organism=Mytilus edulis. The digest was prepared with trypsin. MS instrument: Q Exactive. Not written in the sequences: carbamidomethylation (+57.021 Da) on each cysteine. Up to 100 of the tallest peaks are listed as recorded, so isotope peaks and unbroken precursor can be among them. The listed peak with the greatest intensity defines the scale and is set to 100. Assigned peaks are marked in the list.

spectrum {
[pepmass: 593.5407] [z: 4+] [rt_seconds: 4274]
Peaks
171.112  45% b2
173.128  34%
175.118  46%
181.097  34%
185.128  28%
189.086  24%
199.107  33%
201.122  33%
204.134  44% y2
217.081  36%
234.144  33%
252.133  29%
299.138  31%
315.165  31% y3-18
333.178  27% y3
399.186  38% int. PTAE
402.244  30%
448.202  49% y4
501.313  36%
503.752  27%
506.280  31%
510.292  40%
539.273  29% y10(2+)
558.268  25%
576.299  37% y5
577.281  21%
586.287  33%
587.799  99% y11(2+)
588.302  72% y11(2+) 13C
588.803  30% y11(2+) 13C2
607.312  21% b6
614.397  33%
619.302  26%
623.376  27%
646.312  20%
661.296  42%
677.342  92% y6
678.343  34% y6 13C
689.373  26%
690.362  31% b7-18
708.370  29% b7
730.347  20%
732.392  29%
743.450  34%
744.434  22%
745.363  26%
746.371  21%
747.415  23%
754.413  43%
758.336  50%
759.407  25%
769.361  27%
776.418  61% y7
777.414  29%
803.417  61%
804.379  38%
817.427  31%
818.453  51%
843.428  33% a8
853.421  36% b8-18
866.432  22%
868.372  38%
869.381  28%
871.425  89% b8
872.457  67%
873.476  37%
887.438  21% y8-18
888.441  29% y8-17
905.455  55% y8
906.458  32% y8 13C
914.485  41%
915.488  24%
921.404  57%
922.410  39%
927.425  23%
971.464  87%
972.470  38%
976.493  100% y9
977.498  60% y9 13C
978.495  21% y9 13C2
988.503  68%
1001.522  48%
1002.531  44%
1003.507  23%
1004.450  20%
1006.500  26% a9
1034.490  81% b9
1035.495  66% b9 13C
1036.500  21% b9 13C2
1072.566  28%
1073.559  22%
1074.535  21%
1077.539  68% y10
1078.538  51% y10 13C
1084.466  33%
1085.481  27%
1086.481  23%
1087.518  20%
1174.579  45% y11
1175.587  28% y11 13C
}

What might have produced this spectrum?
LGIEHGTYYYPTAEVTKDEGK - 0.99

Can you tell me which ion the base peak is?
m/z 976.493 represents y9, namely the last 9 residues (AEVTKDEGK), charge 1+.

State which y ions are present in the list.
y2, y3, y4, y5, y6, y7, y8, y9, y10 and y11.

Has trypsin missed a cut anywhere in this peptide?
Missed after K17; count 1.